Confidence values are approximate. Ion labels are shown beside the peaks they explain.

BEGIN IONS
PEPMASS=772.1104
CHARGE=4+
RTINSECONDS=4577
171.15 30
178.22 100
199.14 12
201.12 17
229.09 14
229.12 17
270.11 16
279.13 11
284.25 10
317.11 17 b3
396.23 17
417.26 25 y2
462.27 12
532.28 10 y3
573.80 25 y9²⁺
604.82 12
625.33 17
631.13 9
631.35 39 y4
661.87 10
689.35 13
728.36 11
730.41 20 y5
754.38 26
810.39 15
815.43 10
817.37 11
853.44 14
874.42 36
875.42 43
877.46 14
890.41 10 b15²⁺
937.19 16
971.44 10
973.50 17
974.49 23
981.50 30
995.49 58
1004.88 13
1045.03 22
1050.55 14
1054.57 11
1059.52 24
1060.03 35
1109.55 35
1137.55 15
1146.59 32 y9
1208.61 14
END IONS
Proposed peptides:
1. SNDLFPVHHLDNNEFC(cam)PGDFVVDK(gg)R (90%)
Chemical formula: C135H197N39O43S; Theoretical neutral mass: 3084.4148 Da; Error: -0.8 ppm; Matched intensity: 18%; Backbone bonds with an ion: 7 of 24; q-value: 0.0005; Protein match: (E3-independent) E2 ubiquitin-conjugating enzyme (UBE2O, Q9C0C9); Order taken from the database: S1-D3, L4-F15, P17-F20, K24-R25

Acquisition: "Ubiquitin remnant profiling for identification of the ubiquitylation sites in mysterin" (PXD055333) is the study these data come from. The specimen is from Homo sapiens. Sample conditions: strain: HEK293T; material: cells; genotype: mysterin RING finger and RZ finger mutant (H4014N/H4509A) overexpression; extract: K-ε-GG ubiquitin remnant peptide enrichment. Enzymatic digestion was performed using trypsin. Run on Orbitrap Fusion Lumos, fragmented with HCD.